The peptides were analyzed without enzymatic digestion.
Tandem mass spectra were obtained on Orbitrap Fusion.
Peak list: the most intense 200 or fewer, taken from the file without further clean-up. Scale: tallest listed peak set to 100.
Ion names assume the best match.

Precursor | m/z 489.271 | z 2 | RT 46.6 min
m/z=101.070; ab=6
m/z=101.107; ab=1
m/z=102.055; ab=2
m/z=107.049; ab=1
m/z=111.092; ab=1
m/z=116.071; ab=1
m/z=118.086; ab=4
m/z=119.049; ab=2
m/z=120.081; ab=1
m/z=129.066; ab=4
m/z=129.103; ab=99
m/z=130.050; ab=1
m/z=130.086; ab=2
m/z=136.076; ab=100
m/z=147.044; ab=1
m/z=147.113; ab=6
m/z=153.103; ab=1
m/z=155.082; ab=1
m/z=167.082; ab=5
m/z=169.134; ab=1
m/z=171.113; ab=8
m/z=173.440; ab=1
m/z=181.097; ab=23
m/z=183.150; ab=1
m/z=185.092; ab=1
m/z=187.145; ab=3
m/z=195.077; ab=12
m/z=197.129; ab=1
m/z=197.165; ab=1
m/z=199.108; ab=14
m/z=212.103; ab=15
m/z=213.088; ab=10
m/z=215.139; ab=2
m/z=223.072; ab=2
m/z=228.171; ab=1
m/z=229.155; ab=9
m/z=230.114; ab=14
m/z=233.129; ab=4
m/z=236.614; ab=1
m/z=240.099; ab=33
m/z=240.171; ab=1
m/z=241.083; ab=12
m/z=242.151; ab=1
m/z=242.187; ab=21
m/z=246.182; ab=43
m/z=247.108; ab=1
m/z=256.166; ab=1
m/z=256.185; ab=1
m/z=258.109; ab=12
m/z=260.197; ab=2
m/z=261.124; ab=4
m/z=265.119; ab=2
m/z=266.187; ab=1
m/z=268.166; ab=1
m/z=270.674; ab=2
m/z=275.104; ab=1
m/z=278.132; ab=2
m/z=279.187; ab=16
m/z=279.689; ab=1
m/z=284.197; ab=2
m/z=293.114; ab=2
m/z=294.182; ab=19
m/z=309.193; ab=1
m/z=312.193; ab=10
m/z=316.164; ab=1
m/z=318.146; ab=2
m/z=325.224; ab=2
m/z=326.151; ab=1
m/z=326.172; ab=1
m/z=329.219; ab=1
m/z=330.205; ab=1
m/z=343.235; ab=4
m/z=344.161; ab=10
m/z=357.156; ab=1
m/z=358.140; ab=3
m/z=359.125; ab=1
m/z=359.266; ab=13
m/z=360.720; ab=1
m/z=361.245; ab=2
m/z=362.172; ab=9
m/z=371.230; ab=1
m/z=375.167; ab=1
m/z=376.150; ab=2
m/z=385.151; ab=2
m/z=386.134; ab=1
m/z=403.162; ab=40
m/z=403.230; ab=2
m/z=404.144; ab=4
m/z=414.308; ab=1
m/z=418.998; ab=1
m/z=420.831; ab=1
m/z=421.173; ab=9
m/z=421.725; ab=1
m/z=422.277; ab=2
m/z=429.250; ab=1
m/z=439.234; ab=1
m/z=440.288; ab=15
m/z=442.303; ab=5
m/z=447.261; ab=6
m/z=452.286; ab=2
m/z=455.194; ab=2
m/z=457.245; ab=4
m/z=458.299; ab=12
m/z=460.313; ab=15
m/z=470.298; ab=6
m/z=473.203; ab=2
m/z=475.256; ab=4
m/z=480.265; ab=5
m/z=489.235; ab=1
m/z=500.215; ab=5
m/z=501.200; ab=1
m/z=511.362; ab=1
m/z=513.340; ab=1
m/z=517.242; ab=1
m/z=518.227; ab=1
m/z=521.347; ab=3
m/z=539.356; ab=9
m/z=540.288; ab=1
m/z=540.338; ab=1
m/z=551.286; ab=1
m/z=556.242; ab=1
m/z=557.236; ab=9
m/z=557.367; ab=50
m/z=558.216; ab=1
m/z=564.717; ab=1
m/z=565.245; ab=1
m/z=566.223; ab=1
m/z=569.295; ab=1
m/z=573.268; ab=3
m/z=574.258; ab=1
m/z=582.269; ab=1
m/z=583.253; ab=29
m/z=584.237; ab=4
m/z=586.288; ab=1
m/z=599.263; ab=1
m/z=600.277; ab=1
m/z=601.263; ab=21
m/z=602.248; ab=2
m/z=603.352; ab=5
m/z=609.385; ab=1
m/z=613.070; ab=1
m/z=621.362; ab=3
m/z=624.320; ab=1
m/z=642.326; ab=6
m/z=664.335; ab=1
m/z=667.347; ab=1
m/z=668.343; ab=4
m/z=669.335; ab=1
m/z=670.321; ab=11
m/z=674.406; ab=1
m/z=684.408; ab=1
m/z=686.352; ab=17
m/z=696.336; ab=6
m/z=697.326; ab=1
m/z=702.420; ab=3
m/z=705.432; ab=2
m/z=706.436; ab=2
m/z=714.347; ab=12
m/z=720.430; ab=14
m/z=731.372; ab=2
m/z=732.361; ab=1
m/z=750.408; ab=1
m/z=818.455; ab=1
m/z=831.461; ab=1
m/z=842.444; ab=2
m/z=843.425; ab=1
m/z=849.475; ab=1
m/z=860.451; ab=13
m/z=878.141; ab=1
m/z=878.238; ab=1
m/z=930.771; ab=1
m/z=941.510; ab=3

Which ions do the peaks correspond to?
y1 +V	118.086
y2 +K	246.182
y3 +L	359.266
y4 +T	460.313
y5 +P	557.367
y5^2	279.187
y6 +Y	720.430
y6^2	360.720
y7 +E	849.475
b2 +QE	258.109
b3 +Y	421.173
b4 +P	518.227
b6 +TL	732.361
b7 +K	860.451
y2-18	228.171
y2-17	229.155
y4-18	442.303
y5-18	539.356
y5-17	540.338
y5-17^2	270.674
y6-18	702.420
y7-18	831.461
b2-18	240.099
b2-17	241.083
b3-18	403.162
b3-17	404.144
b4-18	500.215
b4-17	501.200
b5-18	601.263
b5-17	602.248
b6-18	714.347
b7-18	842.444
b7-17	843.425
b7-18^2	421.725
a1	101.070
a2	230.114
prec-18^2	480.265
internal-PT-28	171.113
internal-PT-18	181.097
internal-TL-28	187.145
internal-TL-18	197.129
internal-PT	199.108
internal-TL	215.139
internal-YP-28	233.129
internal-LK	242.187
internal-YP	261.124
internal-EY-28	265.119
internal-EY-18	275.104
internal-EY	293.114
internal-PTL-18	294.182
internal-PTL	312.193
internal-TLK-18	325.224
internal-TLK	343.235
internal-YPT-18	344.161
internal-YPT	362.172
internal-PTLK	440.288
internal-YPTL	475.256
imm. K	101.107
imm. E	102.055
imm. Y	136.076
y5^2 13C	279.689

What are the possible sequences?
1. QEYPTLKV, 99%

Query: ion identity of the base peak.
At m/z 136.076 the ion is imm. Y, which denotes the immonium ion of tyrosine.